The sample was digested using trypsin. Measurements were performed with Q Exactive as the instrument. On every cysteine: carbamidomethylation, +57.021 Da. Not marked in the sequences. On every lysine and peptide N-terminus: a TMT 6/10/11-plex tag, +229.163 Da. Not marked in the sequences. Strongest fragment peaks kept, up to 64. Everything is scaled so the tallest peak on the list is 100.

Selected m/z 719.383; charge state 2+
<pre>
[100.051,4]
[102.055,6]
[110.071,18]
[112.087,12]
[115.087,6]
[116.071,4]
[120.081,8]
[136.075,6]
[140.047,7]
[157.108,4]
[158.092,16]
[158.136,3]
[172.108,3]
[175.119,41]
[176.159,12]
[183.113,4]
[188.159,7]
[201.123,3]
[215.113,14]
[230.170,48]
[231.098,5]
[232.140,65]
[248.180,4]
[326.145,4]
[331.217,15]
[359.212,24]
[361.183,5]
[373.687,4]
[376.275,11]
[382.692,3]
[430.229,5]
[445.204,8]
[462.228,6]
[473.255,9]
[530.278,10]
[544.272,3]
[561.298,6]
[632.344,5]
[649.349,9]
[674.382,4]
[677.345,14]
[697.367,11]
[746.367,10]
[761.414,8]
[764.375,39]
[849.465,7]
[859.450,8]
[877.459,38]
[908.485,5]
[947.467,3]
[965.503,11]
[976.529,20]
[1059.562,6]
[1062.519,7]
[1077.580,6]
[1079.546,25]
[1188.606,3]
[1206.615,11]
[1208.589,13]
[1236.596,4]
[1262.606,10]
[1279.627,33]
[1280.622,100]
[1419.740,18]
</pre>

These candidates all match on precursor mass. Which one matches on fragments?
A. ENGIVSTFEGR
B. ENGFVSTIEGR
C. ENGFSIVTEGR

It's C: ENGFSIVTEGR. Matching the b and y ions to the spectrum gives 11 for A, 13 for B and 19 for C.

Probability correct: 99%
Assignments:
175.119: y1+
232.140: y2+
361.183: y3+
462.228: y4+
561.298: y5+
674.382: y6+
761.414: y7+
908.485: y8+
965.503: y9+
1079.546: y10+
359.212: b1+
473.255: b2+
530.278: b3+
677.345: b4+
764.375: b5+
877.459: b6+
976.529: b7+
1077.580: b8+
1206.615: b9+
157.108: y1-H2O+
158.092: y1-NH3+
215.113: y2-NH3+
445.204: y4-NH3+
544.272: y5-NH3+
1062.519: y10-NH3+
746.367: b5-H2O+
859.450: b6-H2O+
1059.562: b8-H2O+
1188.606: b9-H2O+
331.217: a1+
649.349: a4+
849.465: a6+
183.113: SI-H2O internal
201.123: SI internal
231.098: TE internal
102.055: imm(E)
112.087: imm(R-NH3)
120.081: imm(F)
230.170: whole tag